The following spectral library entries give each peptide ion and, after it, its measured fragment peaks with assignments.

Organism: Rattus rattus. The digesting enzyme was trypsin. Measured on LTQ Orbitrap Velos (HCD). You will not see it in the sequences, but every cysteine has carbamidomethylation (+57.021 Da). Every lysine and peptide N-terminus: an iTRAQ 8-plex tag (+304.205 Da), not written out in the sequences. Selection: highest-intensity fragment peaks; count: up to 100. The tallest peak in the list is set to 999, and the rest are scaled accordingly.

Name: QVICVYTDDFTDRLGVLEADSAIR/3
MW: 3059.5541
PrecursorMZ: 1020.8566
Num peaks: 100
104.053 23
112.087 43 immonium R-NH3
122.063 35
131.119 22
133.043 104 immonium C(cam)
136.076 109 immonium Y
139.087 33
141.094 71
143.101 86
145.103 88
147.109 71
149.117 25
156.114 80
157.107 42 y1-H2O
157.133 40 int. AI-CO
158.093 118 y1-NH3
159.077 21 int. SA
159.104 34
161.111 33
163.112 39
175.120 537 y1
183.113 84
185.130 22 int. AI
185.165 33
187.090 27
200.140 71
201.185 171
203.184 117
205.191 61
210.125 27
215.085 45
217.082 32 int. TD
219.195 53
221.194 23
225.172 20
228.136 50
232.112 136 int. CV-CO
235.108 29
235.145 22
237.125 19
243.135 32 int. LE
255.110 25
256.095 40
260.107 78 int. CV
271.177 135 y2-NH3
274.122 64 int. IC
282.182 50
286.159 46
288.205 48 y2
304.229 37
305.210 78 cleaved tag
312.148 29
314.153 66
322.237 55
323.211 21
327.130 35
332.112 24 int. TDD
341.220 26
342.217 29 y3-NH3
356.158 31
359.243 44 y3
373.191 74 int. VIC
393.214 20
405.274 131 a1
423.173 25 int. CVY
428.264 31 y4-H2O
429.244 44 y4-NH3
432.268 66
433.269 999 b1
445.123 43
446.273 926 y4
487.317 29
495.177 25 int. YTDD
504.343 123 a2
532.337 321 b2
561.301 36 y5
617.430 26 a3
632.338 133 y6
641.865 48 y12-NH3 2+
645.423 141 b3
650.375 203 y12 2+
707.885 23 y13 2+
714.444 62
743.361 22 y7-H2O
761.373 58 y7
805.451 84 b4
813.519 21
823.449 21 y15-NH3 2+
831.948 153 y15 2+
837.448 30
854.474 78
874.461 105 y8
889.459 83 y16 2+
904.532 39 b5
973.532 39 y9
1012.529 27 y10-H2O
1030.553 160 y10
1143.641 92 y11
1217.618 56
1332.634 19
Assignment confidence: firm

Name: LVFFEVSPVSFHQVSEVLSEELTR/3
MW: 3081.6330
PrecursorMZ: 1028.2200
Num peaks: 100
102.055 53 immonium E
110.071 769 immonium H
139.087 47
141.094 75
143.101 87
145.101 132
147.109 71
149.116 33
155.093 128
157.097 51 int. SP-CO
158.092 50 y1-NH3
159.104 33
161.111 33
163.111 51
169.134 158 int. PV-CO
175.119 198 y1
183.113 61 int. LS-H2O
185.092 31 int. SP
185.165 45 int. VL-CO
187.108 60 int. VS
197.129 98 int. PV
199.071 43 int. SE-H2O
200.139 30
201.124 44 int. LS
201.184 152
203.184 82
205.191 46
211.108 33
213.160 64 int. VL
215.139 37 int. LT
217.082 117 int. SE
219.149 47 int. VF-CO
219.194 52
247.144 75 int. VF
249.099 79
249.122 58 int. FE-CO
257.140 44 int. FH-CO
259.140 82 y2-NH3
266.128 185 int. HQ
266.148 200 int. VSP-H2O
268.108 32
276.167 45 y2
277.118 172 int. FE
284.160 155 int. VSP
285.135 107 int. FH
295.144 132 int. FF
298.140 96 int. EVS-H2O
302.161 33
304.226 97
305.209 137 cleaved tag
316.149 96 int. EVS
330.155 42
346.124 65 int. SEE
347.184 47
353.181 50
354.156 67 int. SFH-H2O
360.228 30
371.193 31 int. SPVS
372.166 82 int. SFH
372.225 31 y3-NH3
389.194 30
389.251 132 y3
390.298 163 a1
394.214 29 int. VFF
406.254 27
413.190 56 int. FHQ
417.289 47
418.293 999 b1
424.187 110 int. FFE
445.120 75
445.209 27
459.208 39 int. LSEE
489.367 112 a2
500.222 37 int. SFHQ
516.363 31
517.362 551 b2
518.295 133 y4
523.256 51 int. VFFE
540.297 42
568.289 38 int. PVSFH
636.437 83 a3
647.334 48 y5
664.430 390 b3
696.344 28 int. PVSFHQ
734.368 114 y6
746.376 37
783.501 54 a4
811.498 184 b4
847.452 119 y7
912.548 42 a5
940.542 335 b5
946.521 133 y8
1039.608 115 b6
1075.564 38 y9
1108.633 78 b7-H2O
1126.645 96 b7
1162.594 195 y10
1261.663 136 y11
1372.713 43
1389.727 45 y12
Assignment confidence: firm

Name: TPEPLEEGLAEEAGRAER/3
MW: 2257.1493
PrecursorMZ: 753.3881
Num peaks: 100
102.055 189 immonium E
112.087 113 immonium R-NH3
139.087 109
141.094 198
143.101 171
143.117 106
145.103 190
147.109 171
149.116 79
155.082 79
157.098 62
158.093 111 y1-NH3
159.104 135
161.111 154
163.111 129
171.113 154
173.092 75
175.119 887 y1
183.149 793
199.108 526
201.087 111
201.184 529
203.184 308
205.190 146
209.092 86
211.144 470
219.194 167
221.194 101
227.103 576
241.082 117
243.134 143
257.132 128
259.093 88
268.141 63
285.126 85
294.179 72
304.161 69 y2
304.228 69
305.210 117 cleaved tag
310.140 65
316.114 118 int. EEG
324.156 139 int. PEP
330.183 171 y6 2+
340.187 418 int. EPL
362.232 486
375.199 192 y3
378.262 66 a1
388.247 932
394.704 164 y7 2+
406.257 491 b1
411.186 79
420.236 387
429.088 122
445.120 999
451.315 120
469.231 167 int. EPLE
485.292 114
494.745 80 y9 2+
503.260 145
526.254 91 int. PLEEG
533.320 118
571.292 143 y5-NH3
579.797 292 y11 2+
599.326 98
611.339 128
614.281 87
614.352 72
632.355 486 b3
642.333 236 y6-NH3
644.318 172 y12 2+
652.392 62
659.362 150 y6
680.384 79
708.839 110 y13 2+
728.367 79
765.880 68
771.376 163 y7-NH3
788.396 127 y7
804.904 68 y15-H2O 2+
813.908 599 y15 2+
832.376 118
842.496 64 b5
857.406 90
869.429 59 y16-H2O 2+
869.932 97 y16-H2O 2+ 13C
900.420 213 y8-NH3
926.958 129 y17 2+
946.453 73
955.970 60
971.452 326 y9-NH3
988.482 99 y9
1002.480 163
1084.544 75 y10-NH3
1098.556 115
1131.543 62
1141.557 185 y11-NH3
1158.589 96 y11
1270.610 90 y12-NH3
1356.658 65
1399.646 68 y13-NH3
Assignment confidence: firm

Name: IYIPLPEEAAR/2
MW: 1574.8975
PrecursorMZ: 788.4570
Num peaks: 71
100.075 43
105.020 41
108.090 59
111.274 43
111.572 46
112.087 69 immonium R-NH3
123.330 56
136.076 367 immonium Y
141.094 144
143.101 155
145.103 165
147.110 133
157.099 45
158.093 314 y1-NH3
159.105 78
161.110 116
163.111 97
175.119 573 y1
183.150 447
199.108 540
201.086 83
201.184 167
201.224 50
203.183 71
203.521 49
205.190 62
211.144 276
227.103 999
229.130 137 y2-NH3
235.020 43
241.083 69
243.424 50
246.156 99 y2
249.160 406
255.700 62
259.092 82
277.155 173
300.167 87 y3-NH3
304.227 139
305.207 76 cleaved tag
312.121 103 int. EEA-H2O
317.193 185 y3
330.131 173 int. EEA
333.171 70
335.180 180
338.133 56 int. PEE-H2O
356.145 744 int. PEE
390.301 108 a1
418.294 428 b1
427.183 340 int. PEEA
429.452 45
445.119 93
446.233 153 y4
470.224 119
479.368 43
498.224 45 int. PEEAA
503.042 51
553.359 67 a2
581.350 69
604.632 42
604.701 38
669.957 61
672.331 79 y6
761.350 53
837.312 53
844.168 46
882.467 65 y8
1210.075 47
1300.295 51
1377.285 51
1516.888 56
Assignment confidence: firm